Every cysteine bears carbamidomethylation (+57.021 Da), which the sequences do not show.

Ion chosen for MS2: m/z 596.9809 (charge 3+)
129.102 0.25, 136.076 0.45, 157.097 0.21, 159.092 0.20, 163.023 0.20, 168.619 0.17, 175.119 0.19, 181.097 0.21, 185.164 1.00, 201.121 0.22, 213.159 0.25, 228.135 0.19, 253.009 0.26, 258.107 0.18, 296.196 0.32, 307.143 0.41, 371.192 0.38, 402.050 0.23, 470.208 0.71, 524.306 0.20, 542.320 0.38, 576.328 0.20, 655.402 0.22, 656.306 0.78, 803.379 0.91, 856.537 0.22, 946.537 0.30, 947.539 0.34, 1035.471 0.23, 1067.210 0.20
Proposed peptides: {"IVLDTLVTMFSVYCK": "99%"}
PTMs: only the fixed ones
Calculated mass: 1787.9202 Da
Intensity explained: 58%
Organism: Nematostella vectensis
Order not fixed by the main ion series: I1-V2, L3-T5, T8-M9, S11-V12, C14-K15
Marked peaks:
129.102 0.25 y1-H2O, 136.076 0.45 imm(Y), 157.097 0.21 none, 159.092 0.20 none, 163.023 0.20 none, 168.619 0.17 none, 175.119 0.19 none, 181.097 0.21 none, 185.164 1.00 a2, 201.121 0.22 none, 213.159 0.25 b2, 228.135 0.19 none, 253.009 0.26 none, 258.107 0.18 none, 296.196 0.32 none, 307.143 0.41 y2, 371.192 0.38 none, 402.050 0.23 none, 470.208 0.71 y3, 524.306 0.20 b5-H2O, 542.320 0.38 b5, 576.328 0.20 none, 655.402 0.22 b6, 656.306 0.78 y5, 803.379 0.91 y6, 856.537 0.22 none, 946.537 0.30 none, 947.539 0.34 none, 1035.471 0.23 y8, 1067.210 0.20 none

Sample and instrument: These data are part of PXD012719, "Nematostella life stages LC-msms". The sample is from Nematostella vectensis. Digest: trypsin. MS instrument: Q Exactive | fragmentation: HCD.